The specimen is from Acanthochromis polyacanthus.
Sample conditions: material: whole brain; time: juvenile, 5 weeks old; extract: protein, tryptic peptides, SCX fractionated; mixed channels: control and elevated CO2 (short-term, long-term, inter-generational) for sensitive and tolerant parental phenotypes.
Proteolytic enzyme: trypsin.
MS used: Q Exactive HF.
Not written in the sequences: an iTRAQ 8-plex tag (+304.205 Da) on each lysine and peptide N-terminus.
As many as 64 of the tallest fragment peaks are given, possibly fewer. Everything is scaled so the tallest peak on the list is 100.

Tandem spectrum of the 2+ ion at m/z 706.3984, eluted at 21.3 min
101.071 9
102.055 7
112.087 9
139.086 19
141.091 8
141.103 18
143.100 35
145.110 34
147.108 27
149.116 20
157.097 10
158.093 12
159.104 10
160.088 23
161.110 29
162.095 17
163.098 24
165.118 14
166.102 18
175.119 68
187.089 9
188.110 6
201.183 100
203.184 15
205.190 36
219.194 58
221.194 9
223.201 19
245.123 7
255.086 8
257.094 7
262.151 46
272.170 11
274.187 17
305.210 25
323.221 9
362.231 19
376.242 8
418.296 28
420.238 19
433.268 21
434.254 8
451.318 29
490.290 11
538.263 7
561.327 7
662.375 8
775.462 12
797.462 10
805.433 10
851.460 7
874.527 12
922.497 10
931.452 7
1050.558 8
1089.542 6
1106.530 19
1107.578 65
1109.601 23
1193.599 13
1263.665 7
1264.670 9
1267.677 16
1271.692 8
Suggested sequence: GQATLVFESR (confident)
Modified residues: only the fixed ones
Elemental formula: C55[13C]7H102N17[15N]O19
Explained intensity: 24%
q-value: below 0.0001
Protein match: RNA binding motif protein 12Bb (A0A3Q1GDC6)
Neutral mass: 1410.782 Da
Order not fixed by the main ion series: F7-E8
Peak assignments: 101.071: imm. Q | 102.055: imm. E | 112.087: imm. R-NH3 | 158.093: y1-NH3 | 175.119: y1 | 245.123: y2-NH3 | 262.151: y2 | 305.210: whole tag | 362.231: b1 | 490.290: b2 | 538.263: y4 | 561.327: b3 | 662.375: b4 | 775.462: b5 | 851.460: y7 | 874.527: b6 | 922.497: y8 | 1050.558: y9